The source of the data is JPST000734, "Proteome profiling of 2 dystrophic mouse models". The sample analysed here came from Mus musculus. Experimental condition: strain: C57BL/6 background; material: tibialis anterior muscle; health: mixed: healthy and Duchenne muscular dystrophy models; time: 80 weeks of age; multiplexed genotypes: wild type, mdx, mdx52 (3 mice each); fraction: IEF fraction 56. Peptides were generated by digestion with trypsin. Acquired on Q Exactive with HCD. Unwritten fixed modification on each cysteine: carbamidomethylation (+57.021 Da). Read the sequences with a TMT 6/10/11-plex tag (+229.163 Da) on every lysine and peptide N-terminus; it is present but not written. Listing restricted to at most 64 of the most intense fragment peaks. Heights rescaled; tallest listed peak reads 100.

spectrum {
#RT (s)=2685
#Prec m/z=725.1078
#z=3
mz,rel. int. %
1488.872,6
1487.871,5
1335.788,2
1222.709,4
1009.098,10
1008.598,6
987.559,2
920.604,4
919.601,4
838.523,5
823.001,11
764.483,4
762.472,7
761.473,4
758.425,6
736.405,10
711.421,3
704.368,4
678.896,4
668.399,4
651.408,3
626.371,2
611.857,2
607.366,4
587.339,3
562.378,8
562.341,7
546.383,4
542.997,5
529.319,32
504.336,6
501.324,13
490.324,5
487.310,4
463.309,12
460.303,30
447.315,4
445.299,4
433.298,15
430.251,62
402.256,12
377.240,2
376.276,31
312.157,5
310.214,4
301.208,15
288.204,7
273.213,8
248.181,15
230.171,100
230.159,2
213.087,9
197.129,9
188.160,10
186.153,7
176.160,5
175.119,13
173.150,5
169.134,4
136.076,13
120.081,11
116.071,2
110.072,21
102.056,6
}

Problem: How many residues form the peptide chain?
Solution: It contains 14 residues.

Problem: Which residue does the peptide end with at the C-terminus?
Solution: Residue: lysine (K).

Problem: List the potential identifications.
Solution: AEVPVLLTSDKEGK [0.99]

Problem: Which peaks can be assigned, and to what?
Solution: 102.056 (Imm-E), 169.134 (internal VP-CO), 197.129 (internal VP), 230.171 (tag ion), 273.213 (a1), 301.208 (b1), 310.214 (internal PVL), 376.276 (y1), 402.256 (a2), 430.251 (b2), 433.298 (y2), 460.303 (y4^2), 487.310 (internal KE), 501.324 (a3), 529.319 (b3), 562.341 (y3), 611.857 (y7^2), 626.371 (b4), 668.399 (y8^2), 823.001 (y11^2), 838.523 (b6), 919.601 (y4), 920.604 (y4 iso1), 1222.709 (y7), 1335.788 (y8)